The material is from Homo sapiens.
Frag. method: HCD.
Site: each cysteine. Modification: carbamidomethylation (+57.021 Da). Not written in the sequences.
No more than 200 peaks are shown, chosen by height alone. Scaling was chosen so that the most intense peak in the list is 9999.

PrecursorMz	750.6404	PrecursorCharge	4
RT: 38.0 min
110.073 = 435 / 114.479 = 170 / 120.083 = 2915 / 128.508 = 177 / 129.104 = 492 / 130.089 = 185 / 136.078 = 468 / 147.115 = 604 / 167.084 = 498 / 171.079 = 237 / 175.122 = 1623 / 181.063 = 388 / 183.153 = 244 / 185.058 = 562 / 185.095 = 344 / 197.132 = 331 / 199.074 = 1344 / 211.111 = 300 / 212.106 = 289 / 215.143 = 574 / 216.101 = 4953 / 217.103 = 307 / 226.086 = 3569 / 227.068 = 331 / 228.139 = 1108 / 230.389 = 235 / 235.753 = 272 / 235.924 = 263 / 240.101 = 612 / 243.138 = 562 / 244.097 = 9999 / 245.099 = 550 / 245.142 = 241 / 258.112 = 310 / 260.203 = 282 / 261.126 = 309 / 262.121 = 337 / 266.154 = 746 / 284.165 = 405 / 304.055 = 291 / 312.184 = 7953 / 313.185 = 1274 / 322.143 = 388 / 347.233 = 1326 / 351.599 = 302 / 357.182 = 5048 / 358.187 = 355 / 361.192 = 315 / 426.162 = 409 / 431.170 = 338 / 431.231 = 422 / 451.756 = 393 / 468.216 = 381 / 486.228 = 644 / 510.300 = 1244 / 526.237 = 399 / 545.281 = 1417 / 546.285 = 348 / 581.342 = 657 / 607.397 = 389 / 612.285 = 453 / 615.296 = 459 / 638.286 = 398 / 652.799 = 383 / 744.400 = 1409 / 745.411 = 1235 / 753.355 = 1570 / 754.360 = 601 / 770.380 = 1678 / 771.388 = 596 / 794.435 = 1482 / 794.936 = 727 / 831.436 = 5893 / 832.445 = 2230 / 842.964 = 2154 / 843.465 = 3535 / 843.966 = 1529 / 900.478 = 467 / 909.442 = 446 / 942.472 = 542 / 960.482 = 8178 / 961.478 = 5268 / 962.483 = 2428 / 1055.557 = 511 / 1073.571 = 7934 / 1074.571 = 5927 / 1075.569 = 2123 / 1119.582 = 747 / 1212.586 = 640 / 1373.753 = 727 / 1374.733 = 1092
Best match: [+42.0106]-EEDKKLKERIDTRNELESYAYSLK
Est. probability: 90%
Alternatives: none
Modified residues: acetylation on the N-terminus
Chemical formula: C130H211N35O46
Monoisotopic mass: 2998.5247 Da
Mass error: +2.6 ppm
Explained intensity: 44%
Source protein: Endoplasmic reticulum chaperone BiP (HSPA5, P11021)
Precursor neutral mass: 2998.532 Da
Order taken from the database: E1-E2, D3-E15
Annotation: 129.104 y1-H2O, 130.089 y1-NH3, 136.078 immonium Y, 147.115 y1, 260.203 y2, 322.143 internal-SYA, 347.233 y3, 357.182 internal-NEL, 358.187 internal-NEL M+1, 486.228 internal-NELE, 510.300 y4, 581.342 y5, 744.400 y6, 831.436 y7, 832.445 y7 M+1, 900.478 y22 3+, 942.472 y8-H2O, 960.482 y8, 961.478 y8 M+1, 962.483 y8 M+2, 1055.557 y9-H2O, 1073.571 y9, 1074.571 y9 M+1, 1075.569 y9 M+2, 1119.582 b18-H2O 2+